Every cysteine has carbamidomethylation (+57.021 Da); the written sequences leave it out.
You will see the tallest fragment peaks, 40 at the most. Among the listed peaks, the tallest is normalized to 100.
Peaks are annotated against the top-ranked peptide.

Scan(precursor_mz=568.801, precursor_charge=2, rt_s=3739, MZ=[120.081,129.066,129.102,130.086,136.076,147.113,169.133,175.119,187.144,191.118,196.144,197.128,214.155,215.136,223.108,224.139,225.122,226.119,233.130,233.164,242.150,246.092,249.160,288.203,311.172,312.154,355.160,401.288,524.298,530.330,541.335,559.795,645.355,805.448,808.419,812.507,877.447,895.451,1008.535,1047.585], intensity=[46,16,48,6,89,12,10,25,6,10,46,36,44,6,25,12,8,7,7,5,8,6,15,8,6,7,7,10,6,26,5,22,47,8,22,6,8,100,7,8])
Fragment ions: 175.119 = y1 +R | 288.203 = y2 +L | 401.288 = y3 +I | 530.330 = y4 +E | 645.355 = y5 +D | 808.419 = y6 +Y | 895.451 = y7 +S | 1008.535 = y8 +I | 242.150 = b2 +QI | 877.447 = y7-H2O | 224.139 = b2-H2O | 225.122 = b2-NH3 | 311.172 = b3-H2O | 312.154 = b3-NH3 | 214.155 = a2 | 559.795 = prec-H2O++ | 136.076 = immonium Y
Rank 1: QISYDEILR
Conf.: 99%
Modified residues: none
Explained intensity: 56%
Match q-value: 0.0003
Protein match: Radical SAM family uncharacterized protein (Ferpe_1088, H9UCF0)
Position in protein: 381-389
Observed mass: 1135.587 Da

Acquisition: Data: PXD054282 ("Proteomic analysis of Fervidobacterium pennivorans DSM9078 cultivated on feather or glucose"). The sample under study is from Fervidobacterium pennivorans DSM 9078. The peptides result from digestion with trypsin. The instrument was Orbitrap Exploris 480.